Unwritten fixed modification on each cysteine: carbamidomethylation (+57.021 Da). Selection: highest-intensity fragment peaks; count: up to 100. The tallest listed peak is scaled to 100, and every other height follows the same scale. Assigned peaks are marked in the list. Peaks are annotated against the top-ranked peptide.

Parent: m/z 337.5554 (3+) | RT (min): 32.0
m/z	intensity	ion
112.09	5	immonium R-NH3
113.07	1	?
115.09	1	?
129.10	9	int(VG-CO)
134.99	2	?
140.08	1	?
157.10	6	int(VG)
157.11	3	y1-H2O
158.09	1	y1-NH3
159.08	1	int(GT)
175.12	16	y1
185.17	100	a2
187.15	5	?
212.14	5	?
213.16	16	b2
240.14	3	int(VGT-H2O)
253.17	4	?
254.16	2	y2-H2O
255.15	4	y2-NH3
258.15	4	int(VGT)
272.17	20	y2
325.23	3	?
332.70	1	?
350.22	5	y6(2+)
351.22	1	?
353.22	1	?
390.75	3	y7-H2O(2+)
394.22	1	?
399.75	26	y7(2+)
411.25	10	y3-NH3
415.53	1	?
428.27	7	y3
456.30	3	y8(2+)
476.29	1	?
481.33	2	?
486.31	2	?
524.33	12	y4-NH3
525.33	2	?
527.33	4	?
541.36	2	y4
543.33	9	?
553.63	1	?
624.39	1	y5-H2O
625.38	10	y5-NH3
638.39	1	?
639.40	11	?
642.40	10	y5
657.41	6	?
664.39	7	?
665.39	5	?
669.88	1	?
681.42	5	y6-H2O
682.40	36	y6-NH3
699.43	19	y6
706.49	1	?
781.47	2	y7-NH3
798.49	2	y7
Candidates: {"VIVGTIRPR": 0.99}
Chemical formula: C45H83N15O11
Theoretical neutral mass: 1009.6396 Da
Precursor error: +4.7 ppm
Matched intensity: 80%
Bond coverage: 8 of 8
Source protein: Ras-related protein Rab-34, isoform NARR (RAB34, P0DI83)
Taxon: Homo sapiens
Residues the ladder does not order: none

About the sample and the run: Species sampled: Homo sapiens. For digestion, trypsin was used. Fragment ions were generated by HCD.